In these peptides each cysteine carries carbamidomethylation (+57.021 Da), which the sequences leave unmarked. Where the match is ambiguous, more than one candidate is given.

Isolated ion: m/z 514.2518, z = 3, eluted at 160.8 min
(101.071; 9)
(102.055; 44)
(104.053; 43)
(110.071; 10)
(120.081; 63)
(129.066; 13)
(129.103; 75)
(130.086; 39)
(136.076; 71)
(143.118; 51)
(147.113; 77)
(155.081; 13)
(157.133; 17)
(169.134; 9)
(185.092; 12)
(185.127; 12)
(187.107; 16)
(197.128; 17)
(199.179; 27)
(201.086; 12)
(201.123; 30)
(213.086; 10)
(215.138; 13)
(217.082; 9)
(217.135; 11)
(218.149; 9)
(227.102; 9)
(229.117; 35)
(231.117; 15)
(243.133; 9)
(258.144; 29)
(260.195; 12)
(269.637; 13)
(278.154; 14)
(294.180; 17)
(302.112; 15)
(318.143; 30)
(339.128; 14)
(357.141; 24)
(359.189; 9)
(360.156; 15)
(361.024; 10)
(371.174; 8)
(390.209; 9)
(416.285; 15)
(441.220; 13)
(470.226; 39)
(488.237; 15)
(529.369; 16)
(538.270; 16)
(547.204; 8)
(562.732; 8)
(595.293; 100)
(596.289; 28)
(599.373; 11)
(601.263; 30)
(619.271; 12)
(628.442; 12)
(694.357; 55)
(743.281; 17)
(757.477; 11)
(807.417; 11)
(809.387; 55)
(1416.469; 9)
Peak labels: 147.113 y1, 278.154 y2, 441.220 y3, 538.270 y4, 269.637 y4 2+, 595.293 y5, 694.357 y6, 809.387 y7, 488.237 b5, 619.271 b6, 129.103 y1-H2O, 130.086 y1-NH3, 213.086 b2-H2O, 357.141 b4-H2O, 470.226 b5-H2O, 601.263 b6-H2O, 102.055 a1, 155.081 int GP, 201.123 int LD-CO, 229.117 int LD, 258.144 int SGL, 318.143 int GPY, 360.156 int MLD, 104.053 M immonium, 136.076 Y immonium
Top hit: ETSGLMLDVGPYMK
Probability correct: 99%
Mods: none; Chemical formula: C67H109N15O22S2; Error: +1.5 ppm; Share of listed intensity explained: 61%; Cleavages seen: 9 of 13; Protein match: Phospholysine phosphohistidine inorganic pyrophosphate phosphatase (LHPP, Q9H008); Position in protein: 161-174; Taxon: Homo sapiens

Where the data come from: The sample was sourced from Homo sapiens. Sample details: material: colorectal tissue, microdissected cells (FFPE); clinical group: adenoma. Proteins were subjected to digestion with trypsin. The data were collected using HCD fragmentation.